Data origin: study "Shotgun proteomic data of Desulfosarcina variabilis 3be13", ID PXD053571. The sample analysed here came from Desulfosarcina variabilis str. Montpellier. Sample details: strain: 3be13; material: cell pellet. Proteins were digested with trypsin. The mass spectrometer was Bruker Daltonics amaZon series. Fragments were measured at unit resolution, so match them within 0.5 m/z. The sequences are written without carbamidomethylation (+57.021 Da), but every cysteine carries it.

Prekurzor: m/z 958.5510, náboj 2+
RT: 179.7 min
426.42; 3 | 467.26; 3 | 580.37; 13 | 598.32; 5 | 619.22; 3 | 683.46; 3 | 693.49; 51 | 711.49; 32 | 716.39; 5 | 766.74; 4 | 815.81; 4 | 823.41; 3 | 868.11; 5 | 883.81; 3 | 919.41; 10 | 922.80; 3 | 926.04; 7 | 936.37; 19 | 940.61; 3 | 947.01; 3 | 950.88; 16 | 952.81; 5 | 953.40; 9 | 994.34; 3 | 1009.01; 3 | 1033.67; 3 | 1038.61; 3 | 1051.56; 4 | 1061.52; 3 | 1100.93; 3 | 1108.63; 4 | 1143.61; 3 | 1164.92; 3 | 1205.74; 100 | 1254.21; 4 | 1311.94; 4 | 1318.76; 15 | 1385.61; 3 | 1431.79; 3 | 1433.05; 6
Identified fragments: y(10) 1108.63; y(11) +P 1205.74; y(12) +L 1318.76; y(13) +L 1431.79; y(13)^2 716.39; b(7) 598.32; b(8) +L 711.49; b(6)-H2O 467.26; b(7)-H2O 580.37; b(8)-H2O 693.49; a(8) 683.46
ID: AGGTVVLLPGGEIFTSLER, 99%
Calculated mass: 1915.0415 Da
Mass error: +24.0 ppm
Cleavages seen: 4 of 18
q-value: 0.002
Measured neutral mass: 1915.087 Da
Stretches of unproven order: A1-V6, G10-R19